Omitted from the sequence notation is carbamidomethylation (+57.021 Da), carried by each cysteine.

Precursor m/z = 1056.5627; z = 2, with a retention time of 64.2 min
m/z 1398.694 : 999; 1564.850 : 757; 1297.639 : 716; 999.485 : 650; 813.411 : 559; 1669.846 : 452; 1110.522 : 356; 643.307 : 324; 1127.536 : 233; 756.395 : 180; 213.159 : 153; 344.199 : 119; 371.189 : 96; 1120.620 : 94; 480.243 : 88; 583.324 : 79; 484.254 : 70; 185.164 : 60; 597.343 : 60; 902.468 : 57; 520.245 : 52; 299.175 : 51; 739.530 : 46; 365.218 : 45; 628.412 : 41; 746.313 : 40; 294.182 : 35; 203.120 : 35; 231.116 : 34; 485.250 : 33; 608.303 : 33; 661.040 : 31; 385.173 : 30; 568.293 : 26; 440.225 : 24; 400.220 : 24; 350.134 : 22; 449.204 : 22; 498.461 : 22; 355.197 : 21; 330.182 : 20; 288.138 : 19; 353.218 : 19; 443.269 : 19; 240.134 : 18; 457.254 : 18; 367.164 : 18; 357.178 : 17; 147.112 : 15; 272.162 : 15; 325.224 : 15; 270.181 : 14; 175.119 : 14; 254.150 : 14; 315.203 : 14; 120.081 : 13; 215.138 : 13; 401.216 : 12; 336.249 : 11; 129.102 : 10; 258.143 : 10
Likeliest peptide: IVMVGTLTGLQWGIYDAFK (near certain, 99%)
Formula: C100H154N22O26S
Calculated mass: 2111.1125 Da
Error: -0.8 ppm
Share of listed intensity explained: 76%
Protein match: Mitochondrial phosphate carrier protein (PPAR00522_LOCUS16904, A0A7S0V9K2)
Location: 306-324
Observed mass: 2111.111 Da
Residues whose order the peaks leave open: I1-V2, G5-L7, G9-L10
Identified fragments: 120.08 F immonium | 129.10 y1-H2O | 147.11 y1 | 185.16 a2 | 203.12 int(VM-CO) | 213.16 b2 | 215.14 int(TL) | 231.12 int(VM) | 240.13 int(VGT-H2O) | 254.15 int(GTL-H2O) | 258.14 int(VGT) | 272.16 int(GTL) | 288.14 int(MVG) | 294.18 y2 | 330.18 int(VMV) | 344.20 b3 | 350.13 int(YDA) | 365.22 y3 | 400.22 int(TGLQ) | 443.27 b4 | 449.20 int(GIYD) | 480.24 y4 | 485.25 int(GLQW) | 583.32 b6-H2O | 643.31 y5 | 756.40 y6 | 813.41 y7 | 999.49 y8 | 1110.52 y9-NH3 | 1127.54 y9 | 1297.64 y11 | 1398.69 y12 | 1669.85 y15

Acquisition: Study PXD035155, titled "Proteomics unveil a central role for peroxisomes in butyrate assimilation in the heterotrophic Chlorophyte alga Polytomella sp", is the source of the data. The sample was sourced from Polytomella sp. SAG 198.80. Sample details: strain: SAG 198.80; material: cells; medium: HBP medium with butyrate (1 gC/L); time: exponential growth phase. The peptides come from proteins digested with trypsin. Instrument | Q Exactive HF.